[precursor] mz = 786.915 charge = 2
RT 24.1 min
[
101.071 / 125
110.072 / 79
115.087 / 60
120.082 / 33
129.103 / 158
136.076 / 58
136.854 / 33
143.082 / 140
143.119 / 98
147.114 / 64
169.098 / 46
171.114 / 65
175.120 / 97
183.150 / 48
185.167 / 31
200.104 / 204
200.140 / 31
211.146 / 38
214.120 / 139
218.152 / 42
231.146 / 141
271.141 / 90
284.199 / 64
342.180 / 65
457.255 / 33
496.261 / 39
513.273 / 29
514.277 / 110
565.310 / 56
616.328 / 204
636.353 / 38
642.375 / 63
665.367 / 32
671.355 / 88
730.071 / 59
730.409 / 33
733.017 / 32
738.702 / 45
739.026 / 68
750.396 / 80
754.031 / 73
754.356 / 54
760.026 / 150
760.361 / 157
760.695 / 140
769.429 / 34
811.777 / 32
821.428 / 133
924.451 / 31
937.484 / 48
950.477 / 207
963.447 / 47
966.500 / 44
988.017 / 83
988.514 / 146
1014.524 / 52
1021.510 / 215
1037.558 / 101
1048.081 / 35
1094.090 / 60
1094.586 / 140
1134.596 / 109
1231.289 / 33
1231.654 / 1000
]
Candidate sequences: {"AAAQPLAEANAGSVFR": "high, 99%"}
Theoretical neutral mass: 1571.8056 Da | Bond coverage: 11 of 15 | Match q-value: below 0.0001 | Protein: UDP-N-acetylenolpyruvoylglucosamine reductase (murB, A0A8S0XCW5) | Location: 227-242 | Observed mass: 1571.815 Da | Residues the ladder does not order: G12-F15
Identified fragments:
ion	m/z
immonium Q	101.071
a2	115.087
immonium F	120.082
b2	143.082
y1	175.120
PL-CO internal	183.150
AQ internal	200.104
PL internal	211.146
b3	214.120
AAQ internal	271.141
b4	342.180
y5	565.310
y12++	616.328
y6	636.353
y13-H2O++	671.355
y7	750.396
y8	821.428
b10	937.484
y9	950.477
y10	1021.510
y11	1134.596
y12	1231.654

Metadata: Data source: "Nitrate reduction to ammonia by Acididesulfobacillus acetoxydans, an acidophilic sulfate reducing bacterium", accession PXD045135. Taxon: Acididesulfobacillus acetoxydans. Sample conditions: strain: DSM 29876; material: cells; medium: anoxic basal medium with glycerol and yeast extract; time: mid-exponential phase; treatment: sulfate as electron acceptor (20 mM sulfate). The peptides come from proteins digested with trypsin. Data were collected with HCD fragmentation on Orbitrap Exploris 480.